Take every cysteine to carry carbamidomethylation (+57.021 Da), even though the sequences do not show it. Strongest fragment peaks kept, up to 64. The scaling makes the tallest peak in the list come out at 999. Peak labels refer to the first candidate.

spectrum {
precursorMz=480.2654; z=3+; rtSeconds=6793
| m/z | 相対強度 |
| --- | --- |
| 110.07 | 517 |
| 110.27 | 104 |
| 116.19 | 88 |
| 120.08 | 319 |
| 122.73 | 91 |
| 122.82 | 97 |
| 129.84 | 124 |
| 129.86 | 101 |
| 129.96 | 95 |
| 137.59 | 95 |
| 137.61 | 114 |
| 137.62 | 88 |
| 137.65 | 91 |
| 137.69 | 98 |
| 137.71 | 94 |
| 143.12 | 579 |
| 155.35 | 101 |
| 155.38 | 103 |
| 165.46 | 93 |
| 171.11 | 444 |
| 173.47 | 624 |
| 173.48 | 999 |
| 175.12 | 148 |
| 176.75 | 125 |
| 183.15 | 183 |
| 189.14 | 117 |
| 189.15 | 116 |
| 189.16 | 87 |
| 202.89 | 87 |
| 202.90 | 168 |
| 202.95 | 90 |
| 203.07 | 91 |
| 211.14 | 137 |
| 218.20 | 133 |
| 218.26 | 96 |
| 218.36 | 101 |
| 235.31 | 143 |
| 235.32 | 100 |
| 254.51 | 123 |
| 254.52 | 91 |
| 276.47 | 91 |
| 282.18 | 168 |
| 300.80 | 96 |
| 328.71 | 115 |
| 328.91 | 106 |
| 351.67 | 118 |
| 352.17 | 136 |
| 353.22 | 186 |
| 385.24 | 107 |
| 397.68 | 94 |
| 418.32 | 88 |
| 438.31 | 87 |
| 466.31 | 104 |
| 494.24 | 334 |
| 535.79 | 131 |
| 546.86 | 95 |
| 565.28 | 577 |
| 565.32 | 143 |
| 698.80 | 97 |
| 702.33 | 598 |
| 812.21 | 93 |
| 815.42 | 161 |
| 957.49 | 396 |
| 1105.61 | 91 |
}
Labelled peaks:
175.12 y1
494.24 y4
565.28 y5
702.33 y6
351.67 y6(2+)
815.42 y7
957.49 y9
535.79 y10(2+)
171.11 b2
143.12 a2
282.18 internal PLA
353.22 internal PLAA
466.31 internal PLAAI
110.07 imm H
120.08 imm F
Peptide candidates: {"GLTPLAAIHAGFDR": 0.99}
Modified residues: none; Theoretical neutral mass: 1437.7728 Da; Mass error: +1.1 ppm; Cleavages seen: 8 of 13; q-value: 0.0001; Source protein: Protein translocase subunit SecD (secD, Q72B20); Organism: Nitratidesulfovibrio vulgaris; Observed mass: 1437.774 Da

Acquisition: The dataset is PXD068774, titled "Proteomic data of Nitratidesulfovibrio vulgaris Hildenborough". Species: Nitratidesulfovibrio vulgaris str. Hildenborough. Conditions of this sample: strain: Hildenborough DSM 644; material: whole cell pellet; treatment: no sulfamethoxazole; dose: 0 µM; medium: hydrogen, acetate, sulfate; time: day 31, late stationary phase; extract: tryptic digest of crude extract. The proteins were cleaved with trypsin. Spectra were acquired by HCD fragmentation; the instrument was Orbitrap Fusion.